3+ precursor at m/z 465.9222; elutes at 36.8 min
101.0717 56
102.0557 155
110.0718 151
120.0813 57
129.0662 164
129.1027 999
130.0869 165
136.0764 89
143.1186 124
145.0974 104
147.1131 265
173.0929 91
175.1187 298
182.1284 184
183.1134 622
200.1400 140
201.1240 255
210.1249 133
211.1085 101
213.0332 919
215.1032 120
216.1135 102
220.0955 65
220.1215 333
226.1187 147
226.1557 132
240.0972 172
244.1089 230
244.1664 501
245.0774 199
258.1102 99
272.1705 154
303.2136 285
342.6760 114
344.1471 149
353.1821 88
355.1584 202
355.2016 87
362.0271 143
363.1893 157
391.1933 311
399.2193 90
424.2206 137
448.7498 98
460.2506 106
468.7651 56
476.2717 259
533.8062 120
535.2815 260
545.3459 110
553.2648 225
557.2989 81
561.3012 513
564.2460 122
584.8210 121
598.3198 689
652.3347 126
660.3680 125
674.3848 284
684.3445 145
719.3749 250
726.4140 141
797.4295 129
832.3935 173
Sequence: QVVDEVKPQEPK
Assignment confidence: good, 90%
Other candidates: EVTAVVLHEDKR [speculative, 5%]
Chemical formula: C61H102N16O21
Calculated monoisotopic mass: 1394.7405 Da
Mass error: +3.0 ppm
Bonds covered: 6 of 11
Measured neutral mass: 1394.745 Da
Order not fixed by the main ion series: Q1-V2, D4-V6, P8-E10
Fragment annotation (first sequence):
m/z 147.11: y1
m/z 244.17: y2
m/z 598.32: y5
m/z 726.41: y6
m/z 535.28: y9++
m/z 584.82: y10++
m/z 129.10: y1-H2O
m/z 130.09: y1-NH3
m/z 226.16: y2-H2O
m/z 355.20: y3-H2O
m/z 468.77: y8-H2O++
m/z 210.12: b2-H2O
m/z 211.11: b2-NH3
m/z 424.22: b4-H2O
m/z 553.26: b5-H2O
m/z 652.33: b6-H2O
m/z 101.07: a1
m/z 200.14: a2
m/z 460.25: precursor-NH3+++
m/z 344.15: internal VDE
m/z 102.06: imm(E)

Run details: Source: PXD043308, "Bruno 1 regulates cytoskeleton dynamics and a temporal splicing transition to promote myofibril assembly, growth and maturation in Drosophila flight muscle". Biological source: Drosophila melanogaster. Recorded for this sample: material: flight muscle. Protease: trypsin. MS instrument: Q Exactive HF | fragmentation: HCD.